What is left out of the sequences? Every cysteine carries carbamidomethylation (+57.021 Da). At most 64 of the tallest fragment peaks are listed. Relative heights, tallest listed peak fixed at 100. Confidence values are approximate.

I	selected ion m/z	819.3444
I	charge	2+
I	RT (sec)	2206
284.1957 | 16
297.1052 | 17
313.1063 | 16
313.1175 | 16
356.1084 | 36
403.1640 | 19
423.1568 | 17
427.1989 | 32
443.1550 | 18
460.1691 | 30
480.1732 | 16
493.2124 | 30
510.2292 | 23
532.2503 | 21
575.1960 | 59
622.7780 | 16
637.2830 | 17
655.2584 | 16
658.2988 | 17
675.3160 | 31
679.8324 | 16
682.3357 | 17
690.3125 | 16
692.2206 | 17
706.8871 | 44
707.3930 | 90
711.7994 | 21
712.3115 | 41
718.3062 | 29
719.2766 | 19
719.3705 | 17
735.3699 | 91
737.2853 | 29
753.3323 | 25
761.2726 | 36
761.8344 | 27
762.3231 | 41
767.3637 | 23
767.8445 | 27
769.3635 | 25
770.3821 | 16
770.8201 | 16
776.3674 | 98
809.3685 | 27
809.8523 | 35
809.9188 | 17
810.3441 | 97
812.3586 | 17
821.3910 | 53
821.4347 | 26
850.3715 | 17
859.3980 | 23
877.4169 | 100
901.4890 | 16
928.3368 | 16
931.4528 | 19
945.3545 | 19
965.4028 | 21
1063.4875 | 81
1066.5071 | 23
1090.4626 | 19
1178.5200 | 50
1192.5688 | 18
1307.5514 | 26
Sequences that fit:
- DSQEDWTTFTHDR	99%
PTMs: none | Formula: C69H96N20O27 | Monoisotopic mass: 1636.6754 Da | Share of listed intensity explained: 42% | Source protein: Phosphatidylinositol 3,4,5-trisphosphate 5-phosphatase 2 (INPPL1, O15357) | Protein positions: 351-363 | Taxon: Homo sapiens
Assignments:
  877.42 y7
  776.37 y6
  810.34 parent-H2O++
  1063.49 y8
  575.20 b5
  1178.52 y9
  761.27 b6
  427.20 y3
  675.32 y5
  460.17 b4
  718.31 y11++
  761.83 y12++
  1307.55 y10
  753.33 y12-NH3++
  859.40 y7-H2O
  532.25 y8++
  945.35 b8-H2O
  658.30 y5-NH3
  313.12 b3-H2O

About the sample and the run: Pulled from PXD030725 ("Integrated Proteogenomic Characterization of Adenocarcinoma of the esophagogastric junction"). The sample derives from Homo sapiens. Tissue ground under liquid nitrogen, lysed, TCA precipitated, trypsin digested; phosphopeptides enriched by IMAC; nanoElute reversed-phase gradient, timsTOF Pro in PASEF mode. Sample details: material: esophagogastric junction tissue. Enzyme used for proteolysis: trypsin.